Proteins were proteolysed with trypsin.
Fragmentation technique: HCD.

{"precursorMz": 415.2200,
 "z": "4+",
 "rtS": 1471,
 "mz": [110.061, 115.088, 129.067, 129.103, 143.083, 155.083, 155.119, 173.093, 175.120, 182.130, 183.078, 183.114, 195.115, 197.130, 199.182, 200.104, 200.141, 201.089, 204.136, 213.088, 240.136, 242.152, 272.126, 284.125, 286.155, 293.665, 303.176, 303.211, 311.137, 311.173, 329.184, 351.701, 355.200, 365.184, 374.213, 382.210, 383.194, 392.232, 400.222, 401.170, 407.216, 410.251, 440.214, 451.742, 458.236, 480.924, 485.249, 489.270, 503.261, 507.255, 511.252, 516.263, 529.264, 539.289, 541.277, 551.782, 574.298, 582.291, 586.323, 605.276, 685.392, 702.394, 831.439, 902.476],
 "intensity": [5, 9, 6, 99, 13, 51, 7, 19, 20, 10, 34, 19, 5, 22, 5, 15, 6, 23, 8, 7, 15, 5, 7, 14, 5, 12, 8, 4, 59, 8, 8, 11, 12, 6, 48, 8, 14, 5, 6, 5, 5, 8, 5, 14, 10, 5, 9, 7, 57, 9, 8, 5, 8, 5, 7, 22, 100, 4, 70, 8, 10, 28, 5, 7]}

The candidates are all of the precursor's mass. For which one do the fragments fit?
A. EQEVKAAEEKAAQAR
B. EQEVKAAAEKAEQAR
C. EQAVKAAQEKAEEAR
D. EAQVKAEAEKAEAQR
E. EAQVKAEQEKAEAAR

It's D: EAQVKAEAEKAEAQR. Matched b and y ions by option: 4 for A, 9 for B, 3 for C, 12 for D and 7 for E.

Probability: 99%
Labelled peaks: 175.120 is y1; 303.176 is y2; 503.261 is y4; 574.298 is y5; 702.394 is y6; 351.701 is y6^2+; 831.439 is y7; 902.476 is y8; 451.742 is y8^2+; 516.263 is y9^2+; 551.782 is y10^2+; 201.089 is b2; 286.155 is y2-NH3; 485.249 is y4-H2O; 407.216 is y7-H2O^2+; 507.255 is y9-H2O^2+; 183.078 is b2-H2O; 311.137 is b3-H2O; 539.289 is b5-NH3; 173.093 is a2; 200.104 is AQ internal; 200.141 is KA internal; 272.126 is AEA internal; 311.173 is KAE-H2O internal; 329.184 is KAE internal; 400.222 is KAEA internal; 401.170 is AEAE internal